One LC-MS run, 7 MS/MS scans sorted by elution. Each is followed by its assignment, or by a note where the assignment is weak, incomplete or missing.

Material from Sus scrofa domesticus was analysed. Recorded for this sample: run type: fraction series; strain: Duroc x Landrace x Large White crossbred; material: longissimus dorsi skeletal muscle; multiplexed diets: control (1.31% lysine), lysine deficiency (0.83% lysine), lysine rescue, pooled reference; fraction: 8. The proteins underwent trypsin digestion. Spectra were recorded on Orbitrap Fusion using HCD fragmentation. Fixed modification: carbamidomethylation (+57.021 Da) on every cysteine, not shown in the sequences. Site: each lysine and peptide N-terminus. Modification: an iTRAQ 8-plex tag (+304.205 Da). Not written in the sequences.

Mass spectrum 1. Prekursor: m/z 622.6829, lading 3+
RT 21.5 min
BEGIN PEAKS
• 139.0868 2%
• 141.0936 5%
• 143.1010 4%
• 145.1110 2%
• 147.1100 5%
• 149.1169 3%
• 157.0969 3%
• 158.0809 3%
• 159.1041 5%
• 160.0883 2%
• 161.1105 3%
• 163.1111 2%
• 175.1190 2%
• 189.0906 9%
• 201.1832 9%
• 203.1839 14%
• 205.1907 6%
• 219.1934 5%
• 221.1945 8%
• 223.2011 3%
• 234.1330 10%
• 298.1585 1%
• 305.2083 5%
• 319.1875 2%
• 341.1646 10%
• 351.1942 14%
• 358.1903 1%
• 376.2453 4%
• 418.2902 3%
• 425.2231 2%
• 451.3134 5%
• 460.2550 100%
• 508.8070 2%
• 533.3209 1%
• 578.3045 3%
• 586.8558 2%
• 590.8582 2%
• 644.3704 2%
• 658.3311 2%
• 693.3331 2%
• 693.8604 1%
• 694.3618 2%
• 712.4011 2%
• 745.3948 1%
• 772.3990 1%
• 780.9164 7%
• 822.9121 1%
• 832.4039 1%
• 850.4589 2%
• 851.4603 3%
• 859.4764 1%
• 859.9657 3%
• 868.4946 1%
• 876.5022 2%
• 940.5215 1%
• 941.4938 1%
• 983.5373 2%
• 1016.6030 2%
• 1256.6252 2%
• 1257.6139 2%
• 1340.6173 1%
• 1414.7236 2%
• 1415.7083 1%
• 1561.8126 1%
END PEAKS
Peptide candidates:
1. ASN[Deamidated]DRPPSAGGVK at M+1 (50%)
2. none of these (50%)
Peaks accounted for: 376.25 -> b(1); 425.22 -> b(5)^2+; 451.31 -> y(1); 508.81 -> y(8)^2+; 578.30 -> b(3); 586.86 -> y(9)^2+; 644.37 -> y(10)^2+; 658.33 -> b(11)^2+; 693.33 -> b(4); 745.39 -> y(12)^2+; 832.40 -> b(5)-NH3; 1016.60 -> y(8); 1414.72 -> b(12)

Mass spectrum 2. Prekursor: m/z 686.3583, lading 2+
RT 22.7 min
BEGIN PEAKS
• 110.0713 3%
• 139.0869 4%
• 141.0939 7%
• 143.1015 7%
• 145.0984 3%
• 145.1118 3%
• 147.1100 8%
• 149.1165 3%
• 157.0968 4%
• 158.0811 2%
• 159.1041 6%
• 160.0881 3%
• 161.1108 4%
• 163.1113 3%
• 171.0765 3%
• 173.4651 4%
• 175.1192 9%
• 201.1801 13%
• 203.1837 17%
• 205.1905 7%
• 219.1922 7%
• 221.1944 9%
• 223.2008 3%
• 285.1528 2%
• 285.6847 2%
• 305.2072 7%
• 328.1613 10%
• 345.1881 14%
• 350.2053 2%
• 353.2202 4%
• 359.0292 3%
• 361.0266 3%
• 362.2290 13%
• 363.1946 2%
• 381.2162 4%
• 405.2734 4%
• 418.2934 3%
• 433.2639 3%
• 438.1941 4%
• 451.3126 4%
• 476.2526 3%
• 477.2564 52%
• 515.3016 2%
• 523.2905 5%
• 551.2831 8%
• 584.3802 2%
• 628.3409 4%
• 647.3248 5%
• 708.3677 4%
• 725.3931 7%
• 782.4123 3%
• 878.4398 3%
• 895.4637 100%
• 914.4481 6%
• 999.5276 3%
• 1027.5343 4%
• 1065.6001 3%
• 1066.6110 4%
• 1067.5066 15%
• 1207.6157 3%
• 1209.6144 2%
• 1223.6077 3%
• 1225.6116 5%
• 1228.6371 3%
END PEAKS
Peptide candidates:
1. GDP[Oxidation]GPP[Oxidation]GIP[Oxidation]GR (75%)
2. none of these (25%)
Peaks accounted for: 171.08 -> int P[Oxidation]G; 175.12 -> y(1); 328.16 -> y(3)-NH3; 345.19 -> y(3); 362.23 -> b(1); 363.19 -> y(7)^2+; 438.19 -> int P[Oxidation]GPP[Oxidation]G; 477.26 -> b(2); 515.30 -> y(5); 551.28 -> int P[Oxidation]GPP[Oxidation]GI; 628.34 -> y(6); 647.32 -> b(4); 708.37 -> y(7)-NH3; 725.39 -> y(7); 782.41 -> y(8); 878.44 -> y(9)-NH3; 895.46 -> y(9); 914.45 -> b(7); 1027.53 -> b(8)

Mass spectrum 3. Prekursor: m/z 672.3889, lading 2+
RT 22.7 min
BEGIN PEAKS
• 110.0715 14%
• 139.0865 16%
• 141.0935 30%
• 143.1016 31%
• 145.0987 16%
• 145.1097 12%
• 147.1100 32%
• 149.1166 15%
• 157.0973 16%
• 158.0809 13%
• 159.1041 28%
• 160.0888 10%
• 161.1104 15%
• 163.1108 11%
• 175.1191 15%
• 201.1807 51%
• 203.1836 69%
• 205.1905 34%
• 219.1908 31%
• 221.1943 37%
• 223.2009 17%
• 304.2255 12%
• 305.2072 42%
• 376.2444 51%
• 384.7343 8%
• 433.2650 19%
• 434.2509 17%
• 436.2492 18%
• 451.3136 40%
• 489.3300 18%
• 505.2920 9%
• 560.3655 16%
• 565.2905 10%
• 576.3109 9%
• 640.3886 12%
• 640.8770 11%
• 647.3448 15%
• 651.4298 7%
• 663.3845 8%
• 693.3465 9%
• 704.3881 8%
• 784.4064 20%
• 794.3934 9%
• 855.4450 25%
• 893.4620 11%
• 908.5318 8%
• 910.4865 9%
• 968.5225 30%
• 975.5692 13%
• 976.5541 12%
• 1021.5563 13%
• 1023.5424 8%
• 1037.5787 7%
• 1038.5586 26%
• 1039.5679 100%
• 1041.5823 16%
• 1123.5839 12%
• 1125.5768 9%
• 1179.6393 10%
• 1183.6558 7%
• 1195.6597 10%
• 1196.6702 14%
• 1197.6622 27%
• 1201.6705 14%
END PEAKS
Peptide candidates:
1. ALAHAVQSSR (99%)
Chemical formula: C50[13C]7H98N19[15N]O17; Residues whose order the peaks leave open: V6-S9
Peaks accounted for: 110.07 -> imm H; 175.12 -> y(1); 376.24 -> b(1); 384.73 -> b(5)^2+; 489.33 -> b(2); 560.37 -> b(3); 576.31 -> y(5); 647.34 -> y(6); 663.38 -> prec-H2O^2+; 784.41 -> y(7); 855.45 -> y(8); 968.52 -> y(9)

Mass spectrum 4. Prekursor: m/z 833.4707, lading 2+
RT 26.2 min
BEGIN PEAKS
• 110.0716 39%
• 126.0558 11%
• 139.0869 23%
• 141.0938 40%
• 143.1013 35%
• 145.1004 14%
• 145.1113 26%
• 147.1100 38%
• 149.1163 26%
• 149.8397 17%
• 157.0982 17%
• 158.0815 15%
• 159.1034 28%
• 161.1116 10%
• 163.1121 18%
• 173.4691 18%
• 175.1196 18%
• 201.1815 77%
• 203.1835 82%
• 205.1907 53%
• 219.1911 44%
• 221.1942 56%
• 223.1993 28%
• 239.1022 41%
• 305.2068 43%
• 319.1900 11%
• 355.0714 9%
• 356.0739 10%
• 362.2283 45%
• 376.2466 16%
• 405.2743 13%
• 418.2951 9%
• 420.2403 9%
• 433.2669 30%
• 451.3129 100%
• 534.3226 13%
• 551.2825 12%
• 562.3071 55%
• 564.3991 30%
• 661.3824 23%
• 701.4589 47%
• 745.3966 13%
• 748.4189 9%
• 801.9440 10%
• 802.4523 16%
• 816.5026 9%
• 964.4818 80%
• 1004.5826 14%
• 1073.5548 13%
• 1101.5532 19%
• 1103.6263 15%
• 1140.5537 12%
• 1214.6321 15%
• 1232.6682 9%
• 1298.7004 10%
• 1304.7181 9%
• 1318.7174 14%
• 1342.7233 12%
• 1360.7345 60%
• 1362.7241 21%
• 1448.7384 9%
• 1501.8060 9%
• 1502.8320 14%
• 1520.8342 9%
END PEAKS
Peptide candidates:
1. GAEVSTDHLK at M+1 (99%)
Chemical formula: C58[13C]14H121N19[15N]2O23; Residues whose order the peaks leave open: none
Peaks accounted for: 110.07 -> imm H; 362.23 -> b(1); 405.27 -> a(2); 433.27 -> b(2); 451.31 -> y(1); 534.32 -> a(3); 551.28 -> b(8)^2+; 562.31 -> b(3); 564.40 -> y(2); 661.38 -> b(4); 701.46 -> y(3); 748.42 -> b(5); 816.50 -> y(4); 964.48 -> b(7); 1004.58 -> y(6); 1073.55 -> a(8); 1101.55 -> b(8); 1103.63 -> y(7); 1214.63 -> b(9); 1232.67 -> y(8)

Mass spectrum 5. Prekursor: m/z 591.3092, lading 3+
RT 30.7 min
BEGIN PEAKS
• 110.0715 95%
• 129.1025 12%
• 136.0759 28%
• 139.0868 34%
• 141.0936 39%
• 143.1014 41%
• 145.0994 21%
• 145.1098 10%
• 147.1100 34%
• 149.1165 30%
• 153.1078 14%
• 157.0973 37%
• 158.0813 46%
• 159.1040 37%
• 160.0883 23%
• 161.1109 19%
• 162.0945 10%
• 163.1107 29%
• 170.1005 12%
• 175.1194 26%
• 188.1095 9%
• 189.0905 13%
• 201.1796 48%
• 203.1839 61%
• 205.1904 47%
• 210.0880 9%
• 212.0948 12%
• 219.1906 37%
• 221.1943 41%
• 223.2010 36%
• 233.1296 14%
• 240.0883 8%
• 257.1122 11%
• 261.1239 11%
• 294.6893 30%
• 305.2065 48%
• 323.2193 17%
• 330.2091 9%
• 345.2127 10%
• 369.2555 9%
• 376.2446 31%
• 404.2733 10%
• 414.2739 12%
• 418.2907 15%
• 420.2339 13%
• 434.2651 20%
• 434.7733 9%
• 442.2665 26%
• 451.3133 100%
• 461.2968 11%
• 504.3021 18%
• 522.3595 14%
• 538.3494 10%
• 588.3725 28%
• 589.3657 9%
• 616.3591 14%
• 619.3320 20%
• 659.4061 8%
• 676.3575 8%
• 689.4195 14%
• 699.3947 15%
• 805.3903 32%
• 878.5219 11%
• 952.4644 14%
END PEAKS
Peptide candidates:
1. AQN[Deamidated]GEFMTHK (99%)
Chemical formula: C63[13C]14H122N20[15N]2O23S; Residues whose order the peaks leave open: none
Peaks accounted for: 110.07 -> imm H; 294.69 -> y(2)^2+; 345.21 -> y(3)^2+; 376.24 -> b(1); 451.31 -> y(1); 504.30 -> b(2); 588.37 -> y(2); 619.33 -> b(3); 676.36 -> b(4); 689.42 -> y(3); 805.39 -> b(5); 952.46 -> b(6)

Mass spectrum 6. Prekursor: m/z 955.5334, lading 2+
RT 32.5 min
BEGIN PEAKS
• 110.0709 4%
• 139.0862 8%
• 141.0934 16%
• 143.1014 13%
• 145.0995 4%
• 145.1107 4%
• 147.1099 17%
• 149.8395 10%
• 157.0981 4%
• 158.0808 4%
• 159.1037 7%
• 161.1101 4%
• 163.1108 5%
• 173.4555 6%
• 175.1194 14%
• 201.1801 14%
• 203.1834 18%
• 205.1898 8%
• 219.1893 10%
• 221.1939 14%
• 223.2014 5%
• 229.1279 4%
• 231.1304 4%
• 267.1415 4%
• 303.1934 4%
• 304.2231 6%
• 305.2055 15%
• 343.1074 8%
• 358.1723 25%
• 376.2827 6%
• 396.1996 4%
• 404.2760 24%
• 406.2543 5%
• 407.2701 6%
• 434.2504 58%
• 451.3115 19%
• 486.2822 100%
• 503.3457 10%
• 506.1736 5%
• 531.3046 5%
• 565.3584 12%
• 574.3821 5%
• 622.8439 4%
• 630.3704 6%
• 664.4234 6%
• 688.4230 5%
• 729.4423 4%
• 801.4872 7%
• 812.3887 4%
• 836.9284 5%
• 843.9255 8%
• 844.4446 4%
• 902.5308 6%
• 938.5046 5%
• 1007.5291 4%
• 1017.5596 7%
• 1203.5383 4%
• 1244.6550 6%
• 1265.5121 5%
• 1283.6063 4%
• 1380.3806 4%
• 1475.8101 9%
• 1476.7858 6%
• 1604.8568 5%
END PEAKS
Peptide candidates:
1. EPVVYDTHVNK at M+1 (99%)
Chemical formula: C72[13C]14H137N21[15N]2O25; Residues whose order the peaks leave open: none
Peaks accounted for: 110.07 -> imm H; 406.25 -> a(1); 434.25 -> b(1); 451.31 -> y(1); 531.30 -> b(2); 565.36 -> y(2); 630.37 -> b(3); 664.42 -> y(3); 729.44 -> b(4); 801.49 -> y(4); 902.53 -> y(5); 1007.53 -> b(6); 1017.56 -> y(6); 1475.81 -> y(10)

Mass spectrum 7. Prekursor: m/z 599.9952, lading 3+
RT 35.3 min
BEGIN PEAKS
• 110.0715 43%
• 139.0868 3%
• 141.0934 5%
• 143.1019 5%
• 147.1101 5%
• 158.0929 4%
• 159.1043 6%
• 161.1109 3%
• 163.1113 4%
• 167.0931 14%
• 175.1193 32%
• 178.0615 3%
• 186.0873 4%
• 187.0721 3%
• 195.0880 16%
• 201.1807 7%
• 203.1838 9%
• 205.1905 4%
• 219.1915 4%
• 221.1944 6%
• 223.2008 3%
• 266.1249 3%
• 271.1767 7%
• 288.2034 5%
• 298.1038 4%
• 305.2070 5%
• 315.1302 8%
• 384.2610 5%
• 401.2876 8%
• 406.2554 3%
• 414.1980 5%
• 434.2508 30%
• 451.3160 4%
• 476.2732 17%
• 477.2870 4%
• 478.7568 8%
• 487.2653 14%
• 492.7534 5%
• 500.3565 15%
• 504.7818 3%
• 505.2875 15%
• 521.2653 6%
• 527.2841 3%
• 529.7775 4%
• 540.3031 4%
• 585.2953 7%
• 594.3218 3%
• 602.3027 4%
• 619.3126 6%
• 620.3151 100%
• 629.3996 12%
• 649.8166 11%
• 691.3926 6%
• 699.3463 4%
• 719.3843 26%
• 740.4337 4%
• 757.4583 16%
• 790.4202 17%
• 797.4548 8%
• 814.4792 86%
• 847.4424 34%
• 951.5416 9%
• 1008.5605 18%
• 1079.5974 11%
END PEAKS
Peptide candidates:
1. EADVAGHGQEVLIR (99%)
Chemical formula: C70[13C]7H128N23[15N]O25; Residues whose order the peaks leave open: none
Peaks accounted for: 110.07 -> imm H; 158.09 -> y(1)-NH3; 167.09 -> int GH-CO; 175.12 -> y(1); 186.09 -> int GQ; 187.07 -> int AD; 195.09 -> int GH; 266.12 -> int AGH; 271.18 -> y(2)-NH3; 288.20 -> y(2); 315.13 -> int GQE; 384.26 -> y(3)-NH3; 401.29 -> y(3); 406.26 -> a(1); 414.20 -> int GQEV; 434.25 -> b(1); 476.27 -> y(8)^2+; 492.75 -> b(7)^2+; 500.36 -> y(4); 504.78 -> y(9)^2+; 505.29 -> b(2); 521.27 -> b(8)^2+; 540.30 -> y(10)^2+; 585.30 -> b(9)^2+; 594.32 -> prec-NH3^3+; 602.30 -> b(3)-H2O; 620.32 -> b(3); 629.40 -> y(5); 649.82 -> b(10)^2+; 691.39 -> a(4); 699.35 -> b(11)^2+; 719.38 -> b(4); 740.43 -> y(6)-NH3; 757.46 -> y(6); 790.42 -> b(5); 797.45 -> y(7)-NH3; 814.48 -> y(7); 847.44 -> b(6); 951.54 -> y(8); 1008.56 -> y(9); 1079.60 -> y(10)